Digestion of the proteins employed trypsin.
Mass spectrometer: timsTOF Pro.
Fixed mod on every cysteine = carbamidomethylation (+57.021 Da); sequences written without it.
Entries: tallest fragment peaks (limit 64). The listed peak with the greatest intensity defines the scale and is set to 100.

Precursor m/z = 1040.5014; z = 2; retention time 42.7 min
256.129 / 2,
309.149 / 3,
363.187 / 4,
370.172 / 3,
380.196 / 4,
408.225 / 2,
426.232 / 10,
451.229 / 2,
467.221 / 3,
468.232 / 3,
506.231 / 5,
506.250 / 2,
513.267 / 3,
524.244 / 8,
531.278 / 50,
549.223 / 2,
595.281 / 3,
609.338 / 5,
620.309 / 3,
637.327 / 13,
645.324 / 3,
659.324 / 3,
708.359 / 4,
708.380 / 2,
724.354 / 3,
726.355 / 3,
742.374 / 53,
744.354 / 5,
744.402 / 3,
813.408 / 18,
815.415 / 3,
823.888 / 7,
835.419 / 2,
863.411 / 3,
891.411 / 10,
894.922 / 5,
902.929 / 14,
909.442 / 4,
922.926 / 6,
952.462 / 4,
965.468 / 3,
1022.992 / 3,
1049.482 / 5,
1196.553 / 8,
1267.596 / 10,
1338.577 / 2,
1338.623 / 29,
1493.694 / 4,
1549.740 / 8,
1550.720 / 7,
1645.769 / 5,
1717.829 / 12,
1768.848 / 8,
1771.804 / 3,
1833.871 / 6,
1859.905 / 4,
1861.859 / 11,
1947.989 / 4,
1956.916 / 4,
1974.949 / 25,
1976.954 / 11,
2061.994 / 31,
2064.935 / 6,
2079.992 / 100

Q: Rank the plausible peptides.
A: WLSHYGFSAFAAPNPASGLS
Assignment confidence: 99%

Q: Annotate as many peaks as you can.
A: prec+ (2079.992) | y8+ (742.374) | y6+ (531.278) | b12+ (1338.623) | b19+ (1974.949) | y9+ (813.408) | b17++ (902.929) | b16+ (1717.829) | b18+ (1861.859) | b11+ (1267.596) | int PASGL (426.232) | b7+ (891.411) | b10+ (1196.553) | b14+ (1549.740) | int PNPASG (524.244) | b15++ (823.888) | a18+ (1833.871) | b18-NH3++ (922.926) | b6+ (744.354) | b9+ (1049.482) | int APNP (380.196) | b19-H2O+ (1956.916) | y4+ (363.187) | y7+ (645.324) | y8-H2O+ (724.354) | int NPAS (370.172) | y6-H2O+ (513.267) | int PAS (256.129) | b4-H2O+ (506.250)

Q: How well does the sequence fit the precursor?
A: The error is +1.5 ppm relative to the theoretical m/z of 1040.4998.

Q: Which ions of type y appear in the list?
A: y4, y6, y7, y8 and y9.

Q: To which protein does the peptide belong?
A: Phenylalanine--tRNA ligase alpha subunit (pheS, B8H307), residues 338 to 357.